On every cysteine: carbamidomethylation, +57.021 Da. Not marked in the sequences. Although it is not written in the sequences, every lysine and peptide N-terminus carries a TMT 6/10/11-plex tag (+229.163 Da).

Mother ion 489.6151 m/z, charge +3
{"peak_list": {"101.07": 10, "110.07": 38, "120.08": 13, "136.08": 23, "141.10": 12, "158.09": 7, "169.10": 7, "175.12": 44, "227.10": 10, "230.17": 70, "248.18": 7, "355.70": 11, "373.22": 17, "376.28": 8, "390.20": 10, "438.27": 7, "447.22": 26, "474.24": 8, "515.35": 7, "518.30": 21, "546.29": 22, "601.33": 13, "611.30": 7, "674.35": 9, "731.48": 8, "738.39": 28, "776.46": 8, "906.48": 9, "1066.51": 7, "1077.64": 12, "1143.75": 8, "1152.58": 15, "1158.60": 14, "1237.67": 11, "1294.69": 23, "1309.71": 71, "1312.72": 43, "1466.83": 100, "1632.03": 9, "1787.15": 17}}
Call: CGVQNFKR
Probability: 99%
PTMs: only the fixed ones
Formula: C58[13C]8H109N17[15N]2O16S
Calculated monoisotopic mass: 1465.8229 Da
Intensity explained: 45%
Backbone bonds with an ion: 5 of 7
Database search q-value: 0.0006
Source protein: RNA-binding protein 10 (RBM10, P98175)
Protein positions: 222-229
Measured neutral mass: 1465.823 Da
Fragment ions: imm(Q) (101.07), imm(F) (120.08), y1-NH3 (158.09), y1 (175.12), tag ion (230.17), b1 (390.20), b2 (447.22), y2-NH3 (515.35), a3 (518.30), b3 (546.29), b4 (674.35), y4-NH3 (776.46), y7 (1077.64), p (1466.83)

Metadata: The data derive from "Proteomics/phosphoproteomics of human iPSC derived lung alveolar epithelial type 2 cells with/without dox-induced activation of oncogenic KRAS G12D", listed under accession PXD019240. The sample was prepared from Homo sapiens. Experimental condition: strain: iPSC line with NKX2-1 GFP and SFTPC tdTomato reporters; material: iPSC-derived alveolar epithelial type 2 cells; genotype: doxycycline-inducible KRAS G12D in AAVS1; extract: whole proteome; tmt mix: doxycycline vs vehicle. Digest: trypsin. Note that the instrument was Q Exactive HF-X. These are deconvoluted peaks, so an ion of higher charge, the precursor included, can appear at its 1+ m/z.